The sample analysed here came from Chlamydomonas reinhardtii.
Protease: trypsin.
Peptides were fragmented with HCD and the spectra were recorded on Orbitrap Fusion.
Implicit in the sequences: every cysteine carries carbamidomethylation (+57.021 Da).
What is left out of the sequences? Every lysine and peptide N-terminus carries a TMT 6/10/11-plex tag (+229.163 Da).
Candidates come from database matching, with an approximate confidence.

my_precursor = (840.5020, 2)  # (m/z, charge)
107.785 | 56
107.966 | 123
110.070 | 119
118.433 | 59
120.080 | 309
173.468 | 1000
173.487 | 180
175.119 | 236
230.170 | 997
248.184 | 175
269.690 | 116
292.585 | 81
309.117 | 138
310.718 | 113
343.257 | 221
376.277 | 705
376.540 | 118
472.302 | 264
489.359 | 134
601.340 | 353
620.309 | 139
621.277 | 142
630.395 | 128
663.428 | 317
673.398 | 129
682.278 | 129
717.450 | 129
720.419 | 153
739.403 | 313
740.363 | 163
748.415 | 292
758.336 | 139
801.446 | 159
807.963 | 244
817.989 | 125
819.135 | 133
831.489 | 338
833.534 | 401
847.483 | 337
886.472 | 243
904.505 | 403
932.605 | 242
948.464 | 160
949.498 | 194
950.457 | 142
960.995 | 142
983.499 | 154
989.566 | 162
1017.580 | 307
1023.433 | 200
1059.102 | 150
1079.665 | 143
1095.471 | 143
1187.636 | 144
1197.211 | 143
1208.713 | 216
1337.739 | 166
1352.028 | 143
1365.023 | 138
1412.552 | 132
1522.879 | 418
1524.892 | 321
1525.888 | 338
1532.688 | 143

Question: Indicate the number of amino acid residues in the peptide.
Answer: Its length is 11 residues.

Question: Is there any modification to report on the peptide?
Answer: No, nothing to report.

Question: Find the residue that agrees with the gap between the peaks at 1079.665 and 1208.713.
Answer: Gap: 129.048 | Match: glutamate (E) | Residue mass: 129.043

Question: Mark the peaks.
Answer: 376.277 -> y1 +K | 663.428 -> y4 +STV | 833.534 -> y6 +GI | 932.605 -> y7 +V | 1079.665 -> y8 +F | 1208.713 -> y9 +E | 1337.739 -> y10 +E | 343.257 -> b1 +L | 472.302 -> b2 +E | 601.340 -> b3 +E | 748.415 -> b4 +F | 847.483 -> b5 +V | 904.505 -> b6 +G | 1017.580 -> b7 +I | 720.419 -> a4 | 831.489 -> p-H2O^2 | 120.080 -> imm. F | 230.170 -> whole tag

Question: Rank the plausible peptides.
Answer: LEEFVGISTVK
Assignment confidence: 0.99
Competing matches: none

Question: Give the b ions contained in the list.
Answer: b1, b2, b3, b4, b5, b6 and b7.